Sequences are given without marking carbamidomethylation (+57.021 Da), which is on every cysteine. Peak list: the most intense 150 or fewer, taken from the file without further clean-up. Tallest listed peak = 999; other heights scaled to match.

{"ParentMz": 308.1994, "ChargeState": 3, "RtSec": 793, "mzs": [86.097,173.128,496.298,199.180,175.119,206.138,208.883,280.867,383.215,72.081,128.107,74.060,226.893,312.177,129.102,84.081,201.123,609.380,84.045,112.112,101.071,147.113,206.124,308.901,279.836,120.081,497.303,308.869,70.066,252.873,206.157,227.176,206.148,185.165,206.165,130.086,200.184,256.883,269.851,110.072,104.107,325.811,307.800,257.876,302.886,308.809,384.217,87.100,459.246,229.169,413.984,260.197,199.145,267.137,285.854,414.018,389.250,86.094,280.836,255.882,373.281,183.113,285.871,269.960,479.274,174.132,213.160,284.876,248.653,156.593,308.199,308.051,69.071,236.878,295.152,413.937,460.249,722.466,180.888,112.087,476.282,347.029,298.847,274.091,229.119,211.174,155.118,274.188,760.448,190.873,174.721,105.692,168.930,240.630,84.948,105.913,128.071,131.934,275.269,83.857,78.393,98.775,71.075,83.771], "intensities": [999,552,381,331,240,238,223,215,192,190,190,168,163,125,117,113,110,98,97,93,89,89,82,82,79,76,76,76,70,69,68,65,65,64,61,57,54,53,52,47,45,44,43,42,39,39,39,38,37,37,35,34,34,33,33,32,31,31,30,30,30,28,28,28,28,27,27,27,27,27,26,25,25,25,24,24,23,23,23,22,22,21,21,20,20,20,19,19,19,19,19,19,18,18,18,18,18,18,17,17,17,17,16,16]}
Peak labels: 175.119 [y1]; 312.177 [y2]; 156.593 [y2^2+]; 383.215 [y3]; 496.298 [y4]; 248.653 [y4^2+]; 609.380 [y5]; 722.466 [y6]; 201.123 [b2]; 295.152 [y2-17]; 479.274 [y4-17]; 183.113 [b2-18]; 74.060 [a1]; 173.128 [a2]; 308.199 [precursor^3+]; 185.165 [int. VL-28]; 199.180 [int. LI-28]; 213.160 [int. VL]; 227.176 [int. LI]; 72.081 [imm. V]; 86.097 [imm. L/I]; 110.072 [imm. H]; 112.087 [imm. R-17]; 87.100 [imm. L/I M+1]; 174.132 [a2 M+1]; 200.184 [int. LI-28 M+1]; 384.217 [y3 M+1]; 497.303 [y4 M+1]
Ranked matches:
* TVLIIAHR: 0.50
* TVLLIAHR: 0.50
I/L variants: identical fragment masses.

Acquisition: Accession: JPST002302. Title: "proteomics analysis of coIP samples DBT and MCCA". Organism(s): Mus musculus. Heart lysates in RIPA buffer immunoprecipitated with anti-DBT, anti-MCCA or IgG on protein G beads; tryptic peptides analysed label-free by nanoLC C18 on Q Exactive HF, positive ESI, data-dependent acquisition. Experimental condition: genotype: wild type; treatment: IgG control pull-down. Proteins were proteolysed with trypsin. Frag. method: HCD.